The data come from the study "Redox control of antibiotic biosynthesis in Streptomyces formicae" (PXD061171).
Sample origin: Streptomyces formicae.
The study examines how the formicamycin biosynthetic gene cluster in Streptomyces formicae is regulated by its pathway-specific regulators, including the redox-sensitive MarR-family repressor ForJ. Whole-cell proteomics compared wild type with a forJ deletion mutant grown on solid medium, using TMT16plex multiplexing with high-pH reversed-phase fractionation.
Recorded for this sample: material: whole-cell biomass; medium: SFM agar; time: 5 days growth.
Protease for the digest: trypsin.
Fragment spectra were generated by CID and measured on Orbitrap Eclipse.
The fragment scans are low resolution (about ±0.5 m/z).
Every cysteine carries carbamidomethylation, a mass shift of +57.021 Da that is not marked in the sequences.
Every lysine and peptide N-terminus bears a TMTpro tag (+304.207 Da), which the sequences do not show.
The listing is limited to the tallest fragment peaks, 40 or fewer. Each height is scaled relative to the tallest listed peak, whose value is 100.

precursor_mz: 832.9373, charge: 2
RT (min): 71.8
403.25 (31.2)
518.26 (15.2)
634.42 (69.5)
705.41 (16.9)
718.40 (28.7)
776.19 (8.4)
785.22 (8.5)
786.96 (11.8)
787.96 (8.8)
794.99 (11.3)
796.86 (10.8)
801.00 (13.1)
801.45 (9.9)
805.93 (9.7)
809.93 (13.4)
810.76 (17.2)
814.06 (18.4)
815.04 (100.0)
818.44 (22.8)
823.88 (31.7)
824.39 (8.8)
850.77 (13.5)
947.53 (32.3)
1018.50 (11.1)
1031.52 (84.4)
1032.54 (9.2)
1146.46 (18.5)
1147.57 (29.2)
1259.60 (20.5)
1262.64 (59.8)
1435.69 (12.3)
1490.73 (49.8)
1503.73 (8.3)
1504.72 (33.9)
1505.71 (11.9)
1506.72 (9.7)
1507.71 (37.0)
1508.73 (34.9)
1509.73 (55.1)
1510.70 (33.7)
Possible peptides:
#1 TLDAIEAEDLDR | 99%
Theoretical neutral mass: 1663.8589 Da; Precursor mass error: +0.7 ppm; Matched intensity: 52%; Bonds covered: 10 of 11; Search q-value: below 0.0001; Protein match: Pup--protein ligase (pafA, A0A291Q3W6); Protein positions: 310-321; Residues whose order the peaks leave open: L10-D11
Interpreted peaks:
mz,ion
403.25,y(3)
518.26,y(4)
634.42,b(3)
705.41,b(4)
718.40,y(6)
801.45,b(5)-NH3
818.44,b(5)
823.88,precursor-H2O++
947.53,b(6)
1018.50,b(7)
1031.52,y(9)
1032.54,y(9) M+1
1146.46,y(10)
1147.57,b(8)
1259.60,y(11)
1262.64,b(9)
1490.73,b(11)